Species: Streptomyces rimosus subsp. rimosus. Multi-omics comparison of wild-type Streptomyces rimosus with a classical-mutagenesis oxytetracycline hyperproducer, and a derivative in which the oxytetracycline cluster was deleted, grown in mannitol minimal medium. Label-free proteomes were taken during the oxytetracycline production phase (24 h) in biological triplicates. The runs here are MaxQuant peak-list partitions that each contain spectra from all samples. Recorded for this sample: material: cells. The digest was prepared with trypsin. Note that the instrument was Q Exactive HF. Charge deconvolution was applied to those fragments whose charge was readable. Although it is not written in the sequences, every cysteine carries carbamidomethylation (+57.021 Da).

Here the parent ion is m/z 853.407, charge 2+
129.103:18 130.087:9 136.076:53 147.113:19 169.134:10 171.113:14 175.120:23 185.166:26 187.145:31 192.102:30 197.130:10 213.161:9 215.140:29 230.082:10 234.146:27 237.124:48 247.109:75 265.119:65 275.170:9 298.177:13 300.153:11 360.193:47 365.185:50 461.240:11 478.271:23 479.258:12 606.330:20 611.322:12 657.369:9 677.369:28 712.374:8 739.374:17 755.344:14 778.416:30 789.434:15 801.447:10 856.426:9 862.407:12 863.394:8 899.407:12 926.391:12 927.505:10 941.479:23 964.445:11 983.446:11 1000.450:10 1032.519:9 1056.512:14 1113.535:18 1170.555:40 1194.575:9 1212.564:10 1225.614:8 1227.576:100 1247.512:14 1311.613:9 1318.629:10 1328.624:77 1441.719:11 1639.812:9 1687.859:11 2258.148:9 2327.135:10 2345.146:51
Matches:
1. YTLTGGGDYTAQIMSK, probability 99%
Mods: none
Formula: C74H116N18O26S
Theoretical neutral mass: 1704.8029 Da
Share of listed intensity explained: 64%
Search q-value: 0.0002
Protein: Stress response protein SCP2 (yceC2, A0ABY3Z8M4)
Protein positions: 144-159
Protein's organism: Streptomyces rimosus
Observed mass: 1704.799 Da
Peak assignments:
1227.576,y12+
1328.624,y13+
247.109,b2-H2O+
265.119,b2+
136.076,Y immonium
365.185,y3+
237.124,a2+
360.193,b3-H2O+
1170.555,y11+
187.145,int. TL-CO
778.416,y7+
215.140,int. TL
677.369,y6+
234.146,y2+
941.479,y8+
478.271,y4+
606.330,y5+
147.113,y1+
129.103,y1-H2O+
1113.535,y10+
1056.512,y9+
479.258,b4+
1441.719,y14+
461.240,b4-H2O+
197.130,int. TL-H2O
130.087,y1-NH3+